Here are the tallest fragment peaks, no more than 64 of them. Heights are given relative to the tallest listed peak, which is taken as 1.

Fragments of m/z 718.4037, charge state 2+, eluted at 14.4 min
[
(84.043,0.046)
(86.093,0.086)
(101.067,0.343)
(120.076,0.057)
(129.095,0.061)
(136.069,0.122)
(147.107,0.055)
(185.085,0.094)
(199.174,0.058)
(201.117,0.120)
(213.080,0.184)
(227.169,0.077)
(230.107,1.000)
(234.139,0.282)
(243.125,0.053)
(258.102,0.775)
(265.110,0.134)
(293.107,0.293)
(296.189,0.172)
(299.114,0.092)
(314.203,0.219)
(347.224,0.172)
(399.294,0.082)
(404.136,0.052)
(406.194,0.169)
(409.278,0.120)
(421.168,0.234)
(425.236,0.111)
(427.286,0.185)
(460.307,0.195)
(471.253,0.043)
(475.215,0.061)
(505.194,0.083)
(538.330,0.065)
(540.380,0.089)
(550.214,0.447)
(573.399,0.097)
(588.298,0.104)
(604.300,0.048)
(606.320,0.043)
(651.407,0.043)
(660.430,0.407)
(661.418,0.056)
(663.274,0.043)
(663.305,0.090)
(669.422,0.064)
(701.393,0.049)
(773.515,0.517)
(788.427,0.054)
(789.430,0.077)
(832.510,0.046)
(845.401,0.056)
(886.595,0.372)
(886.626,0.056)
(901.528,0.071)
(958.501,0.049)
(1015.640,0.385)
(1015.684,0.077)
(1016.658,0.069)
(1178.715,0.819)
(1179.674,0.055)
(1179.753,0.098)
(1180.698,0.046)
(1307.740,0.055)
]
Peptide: (cam)-AEYEILSLLISK (confidence 80%); AE(cam)YEILSLLISK (confidence 5%)
Too few site-determining ions to place the modification firmly.
Protein match: Transcriptional regulatory protein ArsR (arsR, O24973)
Protein positions: 155-166
Taxon: Helicobacter pylori
Marked peaks for the leading candidate: 347.224 -> y(3), 460.307 -> y(4), 573.399 -> y(5), 660.430 -> y(6), 773.515 -> y(7), 886.595 -> y(8), 1015.640 -> y(9), 1178.715 -> y(10), 1307.740 -> y(11), 421.168 -> b(3), 550.214 -> b(4), 663.305 -> b(5), 845.401 -> b(7)-H2O, 958.501 -> b(8)-H2O, 84.043 -> imm. E-H2O

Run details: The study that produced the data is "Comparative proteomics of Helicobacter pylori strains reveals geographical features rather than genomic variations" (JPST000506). Conditions of this sample: organism: Helicobacter pylori. Enzyme: trypsin.